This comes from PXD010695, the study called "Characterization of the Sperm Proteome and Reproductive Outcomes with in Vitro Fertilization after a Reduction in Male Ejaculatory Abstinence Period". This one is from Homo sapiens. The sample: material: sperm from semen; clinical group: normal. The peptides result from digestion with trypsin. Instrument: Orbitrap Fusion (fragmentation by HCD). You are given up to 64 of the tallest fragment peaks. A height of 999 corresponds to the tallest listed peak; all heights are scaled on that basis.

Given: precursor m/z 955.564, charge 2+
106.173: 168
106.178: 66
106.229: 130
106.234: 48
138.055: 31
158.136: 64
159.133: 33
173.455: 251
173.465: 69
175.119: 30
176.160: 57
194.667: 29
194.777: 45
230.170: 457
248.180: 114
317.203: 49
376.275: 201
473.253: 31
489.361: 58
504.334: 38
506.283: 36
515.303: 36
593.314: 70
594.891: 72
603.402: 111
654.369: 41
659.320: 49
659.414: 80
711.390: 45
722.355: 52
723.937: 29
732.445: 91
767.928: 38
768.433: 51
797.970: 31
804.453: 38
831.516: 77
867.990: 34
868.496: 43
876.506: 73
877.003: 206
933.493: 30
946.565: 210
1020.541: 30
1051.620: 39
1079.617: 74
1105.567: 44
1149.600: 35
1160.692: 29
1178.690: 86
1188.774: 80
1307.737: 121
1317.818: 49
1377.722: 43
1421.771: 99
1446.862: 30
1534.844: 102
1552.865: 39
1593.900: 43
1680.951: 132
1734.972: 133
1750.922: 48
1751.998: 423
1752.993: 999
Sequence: (+229.16)-SFEEK(+229.16)VENLK(+229.16)
P(correct): 99%
Close rivals: n/a
Monoisotopic mass: 1909.1129 Da
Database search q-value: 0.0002
Protein: Tumor protein D52 (TPD52, P55327)
Protein positions: 176-185
Organism: Homo sapiens
Assigned peaks:
106.173: 168 ?
106.178: 66 ?
106.229: 130 ?
106.234: 48 ?
138.055: 31 ?
158.136: 64 ?
159.133: 33 ?
173.455: 251 ?
173.465: 69 ?
175.119: 30 ?
176.160: 57 ?
194.667: 29 ?
194.777: 45 ?
230.170: 457 cleaved tag
248.180: 114 ?
317.203: 49 b(1)
376.275: 201 y(1)
473.253: 31 ?
489.361: 58 y(2)
504.334: 38 ?
506.283: 36 ?
515.303: 36 ?
593.314: 70 b(3)
594.891: 72 y(6)^2
603.402: 111 y(3)
654.369: 41 b(7)^2
659.320: 49 ?
659.414: 80 y(7)^2
711.390: 45 b(8)^2
722.355: 52 b(4)
723.937: 29 y(8)^2
732.445: 91 y(4)
767.928: 38 b(9)^2
768.433: 51 b(9)^2+i
797.970: 31 ?
804.453: 38 ?
831.516: 77 y(5)
867.990: 34 ?
868.496: 43 ?
876.506: 73 ?
877.003: 206 ?
933.493: 30 ?
946.565: 210 precursor-18^2
1020.541: 30 ?
1051.620: 39 a(5)
1079.617: 74 b(5)
1105.567: 44 ?
1149.600: 35 ?
1160.692: 29 ?
1178.690: 86 b(6)
1188.774: 80 y(6)
1307.737: 121 b(7)
1317.818: 49 y(7)
1377.722: 43 ?
1421.771: 99 b(8)
1446.862: 30 y(8)
1534.844: 102 b(9)
1552.865: 39 ?
1593.900: 43 ?
1680.951: 132 ?
1734.972: 133 ?
1750.922: 48 ?
1751.998: 423 ?
1752.993: 999 ?